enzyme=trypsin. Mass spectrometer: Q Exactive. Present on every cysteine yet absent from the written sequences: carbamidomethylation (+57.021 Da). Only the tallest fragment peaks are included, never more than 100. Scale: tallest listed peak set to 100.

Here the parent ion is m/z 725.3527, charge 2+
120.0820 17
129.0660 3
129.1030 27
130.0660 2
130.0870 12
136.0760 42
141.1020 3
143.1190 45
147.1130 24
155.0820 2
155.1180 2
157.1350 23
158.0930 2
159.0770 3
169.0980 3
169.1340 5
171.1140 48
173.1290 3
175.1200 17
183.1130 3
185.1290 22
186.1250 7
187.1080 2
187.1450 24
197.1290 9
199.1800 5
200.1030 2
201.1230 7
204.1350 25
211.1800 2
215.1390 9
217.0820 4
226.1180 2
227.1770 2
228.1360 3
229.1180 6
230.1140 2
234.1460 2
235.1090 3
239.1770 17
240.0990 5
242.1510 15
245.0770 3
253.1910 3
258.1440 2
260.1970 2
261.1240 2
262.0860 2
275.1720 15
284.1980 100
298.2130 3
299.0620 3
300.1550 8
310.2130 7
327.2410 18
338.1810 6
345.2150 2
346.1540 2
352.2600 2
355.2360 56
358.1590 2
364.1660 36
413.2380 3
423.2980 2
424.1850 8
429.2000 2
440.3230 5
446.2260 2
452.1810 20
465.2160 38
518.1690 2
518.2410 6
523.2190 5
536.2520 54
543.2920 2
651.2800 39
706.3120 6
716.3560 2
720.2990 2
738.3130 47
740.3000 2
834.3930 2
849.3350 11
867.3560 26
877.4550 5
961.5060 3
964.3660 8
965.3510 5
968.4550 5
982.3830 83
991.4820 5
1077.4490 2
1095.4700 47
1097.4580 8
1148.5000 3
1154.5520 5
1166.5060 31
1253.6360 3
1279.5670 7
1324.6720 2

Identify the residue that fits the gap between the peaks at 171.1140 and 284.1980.
Taking the difference yields 113.0840, in agreement with leucine or isoleucine (L/I), residue mass 113.0841.

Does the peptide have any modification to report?
Yes. On the peptide: deamidation on N9.

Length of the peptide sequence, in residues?
Number of residues: 14.

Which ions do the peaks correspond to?
y(1)+ (147.11), y(2)+ (204.14), y(3)+ (364.17), y(4)+ (465.22), y(5)+ (536.25), y(6)+ (651.28), y(7)+ (738.31), y(8)+ (867.36), y(9)+ (982.38), y(10)+ (1095.47), y(11)+ (1166.51), b(2)+ (171.11), b(3)+ (284.20), b(4)+ (355.24), y(1)-H2O+ (129.10), y(1)-NH3+ (130.09), y(2)-H2O+ (186.13), y(2)-NH3+ (187.11), y(3)-H2O+ (346.15), y(5)-H2O+ (518.24), y(7)-H2O+ (720.30), y(9)-H2O+ (964.37), y(9)-NH3+ (965.35), y(10)-H2O+ (1077.45), y(11)-H2O+ (1148.50), b(10)-NH3+ (968.46), a(2)+ (143.12), a(4)+ (327.24), internal LA-CO (157.14), internal LA (185.13), internal IL-CO (199.18), internal ID-CO (201.12), internal ES (217.08), internal IL (227.18), internal ID (229.12), internal DE (245.08), internal TC (262.09), internal ILA (298.21), internal AID (300.16), internal AIDE (429.20)

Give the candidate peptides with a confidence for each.
GILAIDESN(deam)ATCGK [99%]

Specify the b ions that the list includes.
b2, b3 and b4.

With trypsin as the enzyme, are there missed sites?
No missed cleavages.

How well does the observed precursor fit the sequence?
By calculation the m/z is 725.3481, which means an error of +6.3 ppm.

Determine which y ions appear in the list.
y1, y2, y3, y4, y5, y6, y7, y8, y9, y10 and y11.